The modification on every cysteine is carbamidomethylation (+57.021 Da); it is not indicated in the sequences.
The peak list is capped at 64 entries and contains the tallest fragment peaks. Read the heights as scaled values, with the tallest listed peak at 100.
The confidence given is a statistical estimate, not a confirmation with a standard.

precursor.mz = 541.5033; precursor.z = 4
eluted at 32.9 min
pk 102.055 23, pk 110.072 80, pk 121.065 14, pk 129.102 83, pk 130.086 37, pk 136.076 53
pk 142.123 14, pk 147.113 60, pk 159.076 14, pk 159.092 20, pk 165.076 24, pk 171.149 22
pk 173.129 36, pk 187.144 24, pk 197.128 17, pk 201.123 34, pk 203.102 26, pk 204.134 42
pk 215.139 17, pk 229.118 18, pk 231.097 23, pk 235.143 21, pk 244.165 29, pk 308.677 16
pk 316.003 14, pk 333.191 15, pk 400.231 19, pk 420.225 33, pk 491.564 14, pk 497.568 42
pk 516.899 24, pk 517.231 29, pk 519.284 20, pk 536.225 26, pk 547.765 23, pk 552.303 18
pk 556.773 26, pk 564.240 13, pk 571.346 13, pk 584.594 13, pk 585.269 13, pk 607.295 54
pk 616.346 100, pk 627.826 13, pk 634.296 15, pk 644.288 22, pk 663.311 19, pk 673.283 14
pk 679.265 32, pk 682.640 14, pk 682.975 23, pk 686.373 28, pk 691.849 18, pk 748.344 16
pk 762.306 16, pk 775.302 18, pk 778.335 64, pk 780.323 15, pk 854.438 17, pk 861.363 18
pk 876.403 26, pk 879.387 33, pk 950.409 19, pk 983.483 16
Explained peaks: 102.055 = immonium E, 110.072 = immonium H, 129.102 = y1-H2O, 130.086 = y1-NH3, 136.076 = immonium Y, 147.113 = y1, 159.092 = immonium W, 197.128 = internal PV, 203.102 = internal TE-CO, 231.097 = internal TE, 235.143 = a2, 308.677 = y5++, 333.191 = y2, 420.225 = y3, 517.231 = b9-H2O++, 519.284 = y4, 547.765 = y9-H2O++, 556.773 = y9++, 564.240 = internal YRED, 607.295 = y10++, 616.346 = y5, 634.296 = y16+++, 663.311 = b5, 778.335 = b6, 861.363 = b7-H2O, 879.387 = b7, 950.409 = b8, 983.483 = y8
Top hit: VYREDDTATEETHPVSWK
Estimated confidence: near certain
Close rivals: none
Precursor error: -3.5 ppm
Explained intensity: 56%
Backbone bonds with an ion: 12 of 17
Protein: Pleiotropic regulator 1 (PLRG1, O43660)
Organism: Homo sapiens

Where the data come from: This sample is of Homo sapiens origin. Experimental condition: method: Q Exactive, LC-MS/MS. Digestion: trypsin. The method of fragmentation was HCD.